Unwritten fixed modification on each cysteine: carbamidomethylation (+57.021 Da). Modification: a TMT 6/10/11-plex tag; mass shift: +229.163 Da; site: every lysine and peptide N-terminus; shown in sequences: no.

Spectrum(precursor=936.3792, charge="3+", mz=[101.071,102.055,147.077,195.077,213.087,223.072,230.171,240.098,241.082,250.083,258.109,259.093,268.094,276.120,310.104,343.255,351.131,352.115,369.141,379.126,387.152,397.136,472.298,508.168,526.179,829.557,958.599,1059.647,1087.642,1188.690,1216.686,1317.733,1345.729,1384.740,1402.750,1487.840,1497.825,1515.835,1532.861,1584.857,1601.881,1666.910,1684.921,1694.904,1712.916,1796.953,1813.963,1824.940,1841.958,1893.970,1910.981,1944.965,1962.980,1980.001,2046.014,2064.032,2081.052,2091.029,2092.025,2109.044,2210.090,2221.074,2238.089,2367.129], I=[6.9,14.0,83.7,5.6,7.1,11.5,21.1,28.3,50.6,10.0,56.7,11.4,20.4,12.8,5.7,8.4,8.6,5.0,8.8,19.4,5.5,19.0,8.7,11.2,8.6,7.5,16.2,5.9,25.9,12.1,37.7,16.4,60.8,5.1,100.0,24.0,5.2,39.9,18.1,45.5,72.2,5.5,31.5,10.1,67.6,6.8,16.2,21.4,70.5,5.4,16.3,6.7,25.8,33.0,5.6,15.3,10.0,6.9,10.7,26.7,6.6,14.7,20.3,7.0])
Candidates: {"LEKEEEEGIS[+79.9663]QES[+79.9663]S[+79.9663]EEEQ": 0.98}
Calculated mass: 2806.1166 Da; Error: -0.3 ppm; Explained intensity: 56%; Bonds covered: 11 of 17; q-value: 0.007; Order taken from the database: S10-E16
Interpreted peaks:
Imm-Q	101.071
Imm-E	102.055
y1	147.077
intact tag	230.171
y2-H2O	258.109
y2-NH3	259.093
y2	276.120
b1	343.255
y3-H2O	387.152
b2	472.298
b3	829.557
b4	958.599
a5	1059.647
b5	1087.642
a6	1188.690
b6	1216.686
a7	1317.733
b7	1345.729
b8-H2O	1384.740
b8	1402.750
a9	1487.840
b9-H2O	1497.825
b9	1515.835
b10-H3PO4	1584.857
b11-H3PO4	1712.916
b12-H3PO4	1841.958

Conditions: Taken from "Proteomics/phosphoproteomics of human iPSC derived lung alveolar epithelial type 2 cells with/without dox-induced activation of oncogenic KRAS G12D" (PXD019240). organism=Homo sapiens. Conditions of this sample: strain: iPSC line with NKX2-1 GFP and SFTPC tdTomato reporters; material: iPSC-derived alveolar epithelial type 2 cells; genotype: doxycycline-inducible KRAS G12D in AAVS1; extract: phosphopeptide enrichment; tmt mix: doxycycline vs vehicle. The peptides come from proteins digested with trypsin. Instrument | Q Exactive HF-X. The software merged each recognised isotope cluster into one peak at charge 1.